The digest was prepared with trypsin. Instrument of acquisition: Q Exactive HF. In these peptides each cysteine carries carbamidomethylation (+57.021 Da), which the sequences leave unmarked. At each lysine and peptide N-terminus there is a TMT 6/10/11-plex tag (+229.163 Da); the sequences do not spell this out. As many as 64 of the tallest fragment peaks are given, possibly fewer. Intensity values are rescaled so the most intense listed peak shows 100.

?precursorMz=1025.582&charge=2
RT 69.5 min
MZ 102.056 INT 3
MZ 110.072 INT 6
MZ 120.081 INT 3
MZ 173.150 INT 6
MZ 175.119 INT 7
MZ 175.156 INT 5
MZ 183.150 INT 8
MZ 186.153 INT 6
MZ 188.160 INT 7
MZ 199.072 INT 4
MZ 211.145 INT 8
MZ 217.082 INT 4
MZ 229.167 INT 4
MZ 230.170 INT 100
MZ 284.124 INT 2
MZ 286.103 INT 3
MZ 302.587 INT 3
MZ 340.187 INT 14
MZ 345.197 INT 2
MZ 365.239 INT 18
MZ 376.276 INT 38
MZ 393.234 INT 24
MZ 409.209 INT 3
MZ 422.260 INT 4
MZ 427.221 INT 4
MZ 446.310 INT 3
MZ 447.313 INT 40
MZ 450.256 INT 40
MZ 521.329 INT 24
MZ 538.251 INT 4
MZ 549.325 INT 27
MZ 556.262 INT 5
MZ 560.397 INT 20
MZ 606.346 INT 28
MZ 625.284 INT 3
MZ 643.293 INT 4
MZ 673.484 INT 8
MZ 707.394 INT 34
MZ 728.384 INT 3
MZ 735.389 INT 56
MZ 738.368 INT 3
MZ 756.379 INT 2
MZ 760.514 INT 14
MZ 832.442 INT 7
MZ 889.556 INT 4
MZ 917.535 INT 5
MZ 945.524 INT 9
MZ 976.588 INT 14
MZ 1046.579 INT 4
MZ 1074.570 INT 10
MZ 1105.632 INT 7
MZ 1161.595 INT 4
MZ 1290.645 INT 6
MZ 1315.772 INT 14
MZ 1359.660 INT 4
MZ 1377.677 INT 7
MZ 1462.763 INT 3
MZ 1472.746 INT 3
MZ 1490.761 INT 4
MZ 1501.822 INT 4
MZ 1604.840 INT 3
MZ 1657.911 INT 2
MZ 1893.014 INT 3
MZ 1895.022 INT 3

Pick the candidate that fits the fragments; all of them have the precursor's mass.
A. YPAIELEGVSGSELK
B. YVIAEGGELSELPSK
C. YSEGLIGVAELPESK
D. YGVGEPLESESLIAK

Candidate D. b and y ions matched in the spectrum: 3 for A, 3 for B, 3 for C and 23 for D.

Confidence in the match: near certain, 99%
Fragment annotation: 376.276 [y1+], 447.313 [y2+], 560.397 [y3+], 673.484 [y4+], 760.514 [y5+], 889.556 [y6+], 976.588 [y7+], 1105.632 [y8+], 1315.772 [y10+], 1501.822 [y12+], 1657.911 [y14+], 393.234 [b1+], 450.256 [b2+], 549.325 [b3+], 606.346 [b4+], 735.389 [b5+], 832.442 [b6+], 945.524 [b7+], 1074.570 [b8+], 1161.595 [b9+], 1290.645 [b10+], 1377.677 [b11+], 1490.761 [b12+], 1359.660 [b11-H2O+], 1472.746 [b12-H2O+], 365.239 [a1+], 422.260 [a2+], 521.329 [a3+], 707.394 [a5+], 917.535 [a7+], 1046.579 [a8+], 1462.763 [a12+], 183.150 [PL-CO internal], 199.072 [ES-H2O internal], 211.145 [PL internal], 217.082 [ES internal], 284.124 [GEP internal], 340.187 [EPL internal], 427.221 [PLES internal], 556.262 [PLESE internal], 643.293 [PLESES internal], 102.056 [immonium E], 230.170 [cleaved tag]